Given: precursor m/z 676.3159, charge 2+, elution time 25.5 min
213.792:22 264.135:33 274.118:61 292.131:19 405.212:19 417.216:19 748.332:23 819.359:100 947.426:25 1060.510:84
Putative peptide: QYLQAESDNQR (99%)
Mods: none | Chemical formula: C55H86N18O22 | Monoisotopic mass: 1350.6164 Da | Share of listed intensity explained: 95% | Bonds covered: 5 of 10 | Source protein: UvrABC system protein A (uvrA, A0AAJ5VDV8) | Stretches of unproven order: Q1-Y2, E6-D8, N9-R11
Labelled peaks: 264.135 [a_2] | 274.118 [b_2-H2O] | 292.131 [b_2] | 405.212 [b_3] | 417.216 [y_3] | 748.332 [y_6] | 819.359 [y_7] | 947.426 [y_8] | 1060.510 [y_9]

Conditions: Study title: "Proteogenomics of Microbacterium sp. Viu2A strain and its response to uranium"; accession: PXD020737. The sample comes from Microbacterium sp. Proteins were digested with trypsin. Run on Q Exactive HF.